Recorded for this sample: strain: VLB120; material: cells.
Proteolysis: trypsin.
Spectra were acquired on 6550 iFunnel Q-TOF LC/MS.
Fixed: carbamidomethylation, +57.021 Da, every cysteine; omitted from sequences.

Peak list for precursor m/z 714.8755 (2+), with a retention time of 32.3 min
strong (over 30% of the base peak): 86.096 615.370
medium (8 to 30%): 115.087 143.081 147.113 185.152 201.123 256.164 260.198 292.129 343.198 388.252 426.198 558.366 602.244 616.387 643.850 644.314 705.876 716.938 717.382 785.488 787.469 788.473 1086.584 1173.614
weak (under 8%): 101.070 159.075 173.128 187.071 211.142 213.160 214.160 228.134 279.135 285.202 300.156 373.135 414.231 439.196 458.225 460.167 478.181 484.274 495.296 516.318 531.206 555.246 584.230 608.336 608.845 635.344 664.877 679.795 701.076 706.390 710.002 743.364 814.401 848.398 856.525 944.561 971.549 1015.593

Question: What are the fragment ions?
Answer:
* 147.113 = y1 +K
* 260.198 = y2 +L
* 388.252 = y3 +Q
* 558.366 = y5 +GL
* 615.370 = y6 +G
* 785.488 = y8 +AV
* 856.525 = y9 +A
* 971.549 = y10 +D
* 1086.584 = y11 +D
* 1173.614 = y12 +S
* 643.850 = y13^2 +L
* 143.081 = b2 +AA
* 256.164 = b3 +L
* 343.198 = b4 +S
* 458.225 = b5 +D
* 814.401 = b9
* 635.344 = y13-17^2
* 555.246 = b6-18
* 115.087 = a2
* 705.876 = p-18^2
* 159.075 = int. DA-28
* 173.128 = int. LS-28
* 187.071 = int. DA
* 201.123 = int. LS
* 228.134 = int. AVG
* 373.135 = int. DDAA
* 86.096 = L/I immonium
* 101.070 = Q immonium

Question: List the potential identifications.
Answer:
#1 AALSDDAAVGGLQLK 90%

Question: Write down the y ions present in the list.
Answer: y1, y2, y3, y5, y6, y8, y9, y10, y11, y12 and y13.

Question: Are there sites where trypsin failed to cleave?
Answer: No, none.

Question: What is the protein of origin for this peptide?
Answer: Ancillary SecYEG translocon subunit (HU747_07055, A0ABR6V4C2), residues 190 to 204 (other genes whose proteins hold it: 1).

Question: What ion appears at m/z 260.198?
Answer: The peak at m/z 260.198 is the ion y2, which here means the last 2 residues (LK), charge 1+.